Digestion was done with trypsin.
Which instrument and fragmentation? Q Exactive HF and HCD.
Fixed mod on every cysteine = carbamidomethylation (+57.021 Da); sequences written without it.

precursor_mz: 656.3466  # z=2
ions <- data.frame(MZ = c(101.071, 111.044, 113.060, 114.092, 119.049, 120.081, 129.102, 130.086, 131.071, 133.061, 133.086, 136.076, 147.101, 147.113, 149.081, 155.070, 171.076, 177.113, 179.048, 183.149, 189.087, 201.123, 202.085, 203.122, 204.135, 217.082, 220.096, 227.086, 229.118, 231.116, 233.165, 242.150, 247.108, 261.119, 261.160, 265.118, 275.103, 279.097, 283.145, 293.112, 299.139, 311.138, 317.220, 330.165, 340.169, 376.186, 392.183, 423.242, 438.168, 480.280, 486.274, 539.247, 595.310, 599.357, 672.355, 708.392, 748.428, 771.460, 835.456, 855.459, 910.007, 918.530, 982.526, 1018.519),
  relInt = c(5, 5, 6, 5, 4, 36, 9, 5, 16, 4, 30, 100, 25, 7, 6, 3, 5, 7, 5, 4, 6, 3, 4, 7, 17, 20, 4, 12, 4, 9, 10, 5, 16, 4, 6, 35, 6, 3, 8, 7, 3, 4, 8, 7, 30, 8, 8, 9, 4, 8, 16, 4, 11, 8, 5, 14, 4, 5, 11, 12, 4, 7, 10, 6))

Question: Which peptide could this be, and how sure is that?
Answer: TDIFSLEM(ox)LVK (almost certain)

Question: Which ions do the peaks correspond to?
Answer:
- immonium F, 120.081
- y1-H2O, 129.102
- y1-NH3, 130.086
- y1, 147.113
- a2, 189.087
- b2, 217.082
- b3, 330.165
- y6, 748.428
- y7-CH4SO, 771.460
- y7, 835.456
- y8-CH4SO, 918.530
- y8, 982.526